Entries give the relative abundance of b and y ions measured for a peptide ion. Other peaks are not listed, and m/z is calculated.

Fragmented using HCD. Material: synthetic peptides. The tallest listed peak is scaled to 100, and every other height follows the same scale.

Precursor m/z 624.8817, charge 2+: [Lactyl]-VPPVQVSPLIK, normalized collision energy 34
	[1077.667]=5 "y10"
	[980.614]=24 "y9"
	[883.561]=8 "y8"
	[784.493]=13 "y7"
	[656.434]=7 "y6"
	[557.366]=9 "y5"
	[539.337]=100 "y10++"
	[490.811]=15 "y9++"
	[470.334]=11 "y4"
	[392.750]=1 "y7++"
	[269.150]=4 "b2"
	[260.197]=11 "y2"
	[172.097]=1 "b1"
	[147.113]=22 "y1"

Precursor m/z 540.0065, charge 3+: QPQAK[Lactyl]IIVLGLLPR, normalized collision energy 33
	[1120.672]=1 "b10"
	[993.682]=1 "y9"
	[950.567]=6 "b8"
	[880.598]=6 "y8"
	[851.499]=19 "b7"
	[767.514]=30 "y7"
	[738.414]=32 "b6"
	[668.445]=60 "y6"
	[625.330]=18 "b5"
	[555.361]=100 "y5"
	[498.340]=15 "y4"
	[475.787]=2 "b8++"
	[426.253]=5 "b7++"
	[425.214]=9 "b4"
	[385.256]=10 "y3"
	[384.261]=1 "y7++"
	[369.711]=5 "b6++"
	[354.177]=1 "b3"
	[334.726]=2 "y6++"
	[313.169]=7 "b5++"
	[272.172]=11 "y2"
	[249.674]=1 "y4++"
	[226.119]=1 "b2"
	[175.119]=4 "y1"

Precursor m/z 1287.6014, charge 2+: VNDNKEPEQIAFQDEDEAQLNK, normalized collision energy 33
	[1874.877]=34 "y16"
	[1407.639]=41 "y12"
	[1238.601]=24 "b11"
	[700.326]=100 "b6"
	[573.336]=27 "y5"
	[571.283]=34 "b5"
	[502.298]=25 "y4"
	[374.240]=34 "y3"
	[261.156]=55 "y2"
	[147.113]=21 "y1"

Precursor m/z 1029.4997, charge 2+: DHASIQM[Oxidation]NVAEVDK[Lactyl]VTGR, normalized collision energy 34
	[1734.869]=8 "y15"
	[1647.837]=8 "y14"
	[1534.753]=15 "y13"
	[1406.694]=14 "y12"
	[1259.659]=27 "y11"
	[1145.616]=20 "y10"
	[1046.548]=52 "y9"
	[975.511]=14 "y8"
	[846.468]=16 "y7"
	[747.400]=15 "y6"
	[652.305]=17 "b6"
	[632.373]=50 "y5"
	[524.246]=10 "b5"
	[432.257]=10 "y4"
	[411.162]=47 "b4"
	[333.188]=17 "y3"
	[324.130]=74 "b3"
	[253.093]=100 "b2"
	[232.140]=9 "y2"
	[175.119]=22 "y1"

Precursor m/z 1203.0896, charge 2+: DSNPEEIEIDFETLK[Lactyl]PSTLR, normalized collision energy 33
	[1862.975]=4 "y15"
	[1733.932]=11 "y14"
	[1620.848]=34 "y13"
	[1491.805]=26 "y12"
	[1378.721]=49 "y11"
	[1263.694]=30 "y10"
	[1116.626]=16 "y9"
	[987.583]=24 "y8"
	[914.374]=6 "b8"
	[886.536]=14 "y7"
	[785.331]=7 "b7"
	[773.452]=32 "y6"
	[746.406]=3 "y12++"
	[672.247]=9 "b6"
	[573.336]=100 "y5"
	[543.205]=3 "b5"
	[414.162]=3 "b4"
	[389.251]=3 "y3"
	[317.109]=5 "b3"
	[288.203]=4 "y2"
	[203.066]=2 "b2"
	[175.119]=17 "y1"

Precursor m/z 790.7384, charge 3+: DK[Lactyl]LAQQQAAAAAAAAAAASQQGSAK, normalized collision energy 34
	[1486.761]=2 "y18"
	[1415.724]=3 "y17"
	[1344.687]=4 "y16"
	[1310.670]=8 "b13"
	[1273.650]=8 "y15"
	[1239.633]=4 "b12"
	[1202.612]=14 "y14"
	[1168.596]=7 "b11"
	[1131.575]=25 "y13"
	[1097.559]=12 "b10"
	[1060.538]=48 "y12"
	[1026.521]=14 "b9"
	[989.501]=57 "y11"
	[971.490]=4 "y22++"
	[955.484]=16 "b8"
	[918.464]=71 "y10"
	[884.447]=12 "b7"
	[847.427]=73 "y9"
	[776.390]=67 "y8"
	[762.394]=2 "b16++"
	[756.389]=8 "b6"
	[726.876]=6 "b15++"
	[705.353]=61 "y7"
	[691.357]=13 "b14++"
	[655.839]=34 "b13++"
	[628.330]=12 "b5"
	[620.320]=61 "b12++"
	[618.321]=16 "y6"
	[584.801]=90 "b11++"
	[549.283]=100 "b10++"
	[513.764]=86 "b9++"
	[500.271]=17 "b4"
	[490.262]=19 "y5"
	[478.246]=65 "b8++"
	[442.727]=26 "b7++"
	[429.234]=44 "b3"
	[378.698]=6 "b6++"
	[362.203]=23 "y4"
	[316.150]=58 "b2"
	[305.182]=9 "y3"
	[218.150]=7 "y2"
	[215.121]=2 "b3++"
	[181.605]=6 "y4++"
	[147.113]=17 "y1"